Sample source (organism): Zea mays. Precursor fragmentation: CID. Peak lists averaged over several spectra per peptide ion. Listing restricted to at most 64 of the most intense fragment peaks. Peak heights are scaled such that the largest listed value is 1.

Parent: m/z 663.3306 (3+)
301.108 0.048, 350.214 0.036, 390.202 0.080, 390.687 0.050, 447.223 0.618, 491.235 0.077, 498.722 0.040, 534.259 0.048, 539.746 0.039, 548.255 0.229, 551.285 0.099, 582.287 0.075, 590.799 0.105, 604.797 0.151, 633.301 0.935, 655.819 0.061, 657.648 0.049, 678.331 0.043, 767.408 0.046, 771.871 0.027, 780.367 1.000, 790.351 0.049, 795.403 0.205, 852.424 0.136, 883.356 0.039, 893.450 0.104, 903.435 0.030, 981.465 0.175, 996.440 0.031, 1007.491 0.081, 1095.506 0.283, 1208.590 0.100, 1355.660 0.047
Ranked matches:
#1 LVHSGGPFGENIFWGSAGR (0.99)
Calculated monoisotopic mass: 1986.9700 Da; Bond coverage: 10 of 18; Order not shown by the fragments: L1-H3, S4-G6, P7-F8, S16-R19
Identified fragments:
- y7+, 780.367
- y6+, 633.301
- y5+, 447.223
- b11+, 1095.506
- b11++, 548.255
- b8+, 795.403
- b10+, 981.465
- b12++, 604.797
- b9+, 852.424
- y8+, 893.450
- b12+, 1208.590
- b6+, 551.285
- y9+, 1007.491
- y4+, 390.202
- b10++, 491.235
- y7++, 390.687
- precursor-NH3+++, 657.648
- GEN internal, 301.108
- b13+, 1355.660
- a8+, 767.408
- b13++, 678.331
- b11-NH3++, 539.746
- b3+, 350.214